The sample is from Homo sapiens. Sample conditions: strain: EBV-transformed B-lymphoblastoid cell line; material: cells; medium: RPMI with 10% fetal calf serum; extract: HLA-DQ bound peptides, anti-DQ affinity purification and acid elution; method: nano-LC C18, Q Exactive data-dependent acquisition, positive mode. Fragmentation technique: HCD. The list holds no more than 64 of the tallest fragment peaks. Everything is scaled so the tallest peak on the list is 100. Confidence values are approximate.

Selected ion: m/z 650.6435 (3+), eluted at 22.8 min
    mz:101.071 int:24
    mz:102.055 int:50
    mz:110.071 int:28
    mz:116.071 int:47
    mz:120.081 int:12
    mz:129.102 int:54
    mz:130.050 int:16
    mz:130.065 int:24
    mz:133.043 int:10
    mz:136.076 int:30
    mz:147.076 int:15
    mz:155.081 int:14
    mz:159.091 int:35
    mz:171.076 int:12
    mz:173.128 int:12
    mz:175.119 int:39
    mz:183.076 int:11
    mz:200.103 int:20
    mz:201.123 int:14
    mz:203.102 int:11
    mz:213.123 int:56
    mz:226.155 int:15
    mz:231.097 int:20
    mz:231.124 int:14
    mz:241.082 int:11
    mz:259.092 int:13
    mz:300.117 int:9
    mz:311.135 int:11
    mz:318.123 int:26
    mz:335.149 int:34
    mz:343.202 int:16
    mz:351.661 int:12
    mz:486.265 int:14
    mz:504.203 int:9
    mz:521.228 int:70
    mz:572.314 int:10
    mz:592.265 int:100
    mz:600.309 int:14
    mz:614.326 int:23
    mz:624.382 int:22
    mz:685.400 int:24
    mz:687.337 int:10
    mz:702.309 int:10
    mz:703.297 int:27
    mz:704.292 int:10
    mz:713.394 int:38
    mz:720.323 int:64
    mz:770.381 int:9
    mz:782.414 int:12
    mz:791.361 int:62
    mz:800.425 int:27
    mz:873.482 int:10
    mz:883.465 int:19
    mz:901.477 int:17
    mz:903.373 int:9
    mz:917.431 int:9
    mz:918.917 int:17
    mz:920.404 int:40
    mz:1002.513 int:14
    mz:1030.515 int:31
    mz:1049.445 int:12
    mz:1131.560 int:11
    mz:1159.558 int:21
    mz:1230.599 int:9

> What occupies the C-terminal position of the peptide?
Arginine (R).

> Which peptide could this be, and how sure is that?
ISERQVSTEEAQAWC(+57.02)R [0.99]

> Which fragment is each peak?
y1 +R 175.119
y2 +C(+57.02) 335.149
y3 +W 521.228
y4 +A 592.265
y5 +Q 720.323
y6 +A 791.361
y7 +E 920.404
y8 +E 1049.445
y15^2+ 918.917
b2 +IS 201.123
b4 +ER 486.265
b5 +Q 614.326
b6 +V 713.394
b7 +S 800.425
b8 +T 901.477
b9 +E 1030.515
b10 +E 1159.558
b11 +A 1230.599
y2-NH3 318.123
y3-NH3 504.203
y5-NH3 703.297
y7-NH3 903.373
b7-H2O 782.414
b8-H2O 883.465
a2 173.128
a6 685.400
a8 873.482
a9 1002.513
a10 1131.560
internal-AQ 200.103
internal-TE-CO 203.102
internal-TE 231.097
internal-EE-H2O 241.082
internal-EE 259.092
imm Q 101.071
imm E 102.055
imm C(cam) 133.043
imm W 159.091